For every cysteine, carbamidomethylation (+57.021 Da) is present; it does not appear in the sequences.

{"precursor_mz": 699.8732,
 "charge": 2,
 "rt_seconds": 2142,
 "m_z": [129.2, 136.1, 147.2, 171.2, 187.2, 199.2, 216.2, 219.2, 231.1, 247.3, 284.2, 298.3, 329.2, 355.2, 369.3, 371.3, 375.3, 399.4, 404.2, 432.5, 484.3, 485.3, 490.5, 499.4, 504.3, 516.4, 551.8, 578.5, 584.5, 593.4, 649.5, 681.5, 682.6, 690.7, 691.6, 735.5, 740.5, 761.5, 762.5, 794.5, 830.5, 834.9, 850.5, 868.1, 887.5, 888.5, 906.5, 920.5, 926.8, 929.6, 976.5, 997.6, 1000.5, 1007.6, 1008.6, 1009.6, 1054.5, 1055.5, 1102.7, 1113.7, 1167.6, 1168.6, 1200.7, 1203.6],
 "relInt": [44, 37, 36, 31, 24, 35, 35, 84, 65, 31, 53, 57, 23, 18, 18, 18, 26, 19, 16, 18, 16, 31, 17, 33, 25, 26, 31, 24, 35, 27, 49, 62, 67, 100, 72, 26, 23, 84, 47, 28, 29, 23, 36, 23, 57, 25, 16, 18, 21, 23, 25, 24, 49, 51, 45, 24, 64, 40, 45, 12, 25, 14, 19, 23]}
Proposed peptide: TPSLIFEHVNNK
P(correct): 99%
Close rivals: none in contention
Precursor mass error: +1.1 ppm; Intensity explained: 26%; Precursor neutral mass: 1397.732 Da; Residues the ladder does not order: E7-V9
Ions assigned:
y1-18 129.2
y1 147.2
a2 171.2
b2 199.2
a4 371.3
y3 375.3
b4 399.4
a5 484.3
y5-18 593.4
y11^2 649.5
prec-18^2 690.7
y6 740.5
y7 887.5
y7 M+1 888.5
y8 1000.5
y9 1113.7
y10 1200.7

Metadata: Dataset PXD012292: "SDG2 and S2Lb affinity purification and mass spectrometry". The sample is from Arabidopsis thaliana. Affinity purification-mass spectrometry was used to identify proteins interacting with the Arabidopsis histone H3K4 methyltransferase SDG2 and the COMPASS-like subunit S2Lb. Immunoprecipitates from myc-SDG2 and S2Lb-GFP expressing seedlings were compared with wild-type seedling controls across biological replicates. Sample conditions: material: seedlings; time: 10 days old. Proteins were digested with trypsin. The measurements were made on Orbitrap Fusion. Fragment m/z values are accurate only to about 0.5.